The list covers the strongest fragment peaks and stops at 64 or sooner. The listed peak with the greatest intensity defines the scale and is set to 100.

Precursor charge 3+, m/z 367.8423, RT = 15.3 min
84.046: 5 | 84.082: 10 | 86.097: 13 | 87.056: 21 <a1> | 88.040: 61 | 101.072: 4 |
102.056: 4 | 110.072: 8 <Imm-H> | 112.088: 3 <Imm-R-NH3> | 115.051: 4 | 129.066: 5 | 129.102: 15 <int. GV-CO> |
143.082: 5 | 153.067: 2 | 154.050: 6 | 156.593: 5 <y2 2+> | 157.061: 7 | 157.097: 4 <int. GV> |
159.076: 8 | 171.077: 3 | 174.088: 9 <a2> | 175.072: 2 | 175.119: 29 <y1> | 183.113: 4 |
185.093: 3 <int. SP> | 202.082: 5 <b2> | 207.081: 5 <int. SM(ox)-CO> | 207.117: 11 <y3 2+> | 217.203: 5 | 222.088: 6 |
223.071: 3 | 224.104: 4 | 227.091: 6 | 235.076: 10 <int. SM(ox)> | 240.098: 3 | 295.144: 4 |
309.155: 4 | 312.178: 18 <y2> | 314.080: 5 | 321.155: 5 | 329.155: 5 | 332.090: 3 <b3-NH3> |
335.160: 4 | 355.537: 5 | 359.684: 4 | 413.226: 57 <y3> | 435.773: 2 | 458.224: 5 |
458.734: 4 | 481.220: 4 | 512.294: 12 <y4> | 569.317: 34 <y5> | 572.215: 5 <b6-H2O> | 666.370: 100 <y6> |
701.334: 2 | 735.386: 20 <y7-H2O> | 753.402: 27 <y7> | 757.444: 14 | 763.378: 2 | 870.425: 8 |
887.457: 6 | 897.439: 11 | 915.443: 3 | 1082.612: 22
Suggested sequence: NSM(ox)SPGVTHR
Confidence: almost certain
Next best: n/a
PTMs: oxidation on M3 | Theoretical neutral mass: 1100.5033 Da | Matched intensity: 58% | Source protein: Myocyte-specific enhancer factor 2C (MEF2C, Q06413) | Location: 180-189 | Residues whose order the peaks leave open: N1-S2

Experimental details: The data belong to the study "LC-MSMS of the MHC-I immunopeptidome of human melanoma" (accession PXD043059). Species of origin: Homo sapiens. The sample: extract: MHC class I immunoprecipitated peptides. Which protease was used? None; the peptides were measured undigested. The instrument in this experiment was orbitrap.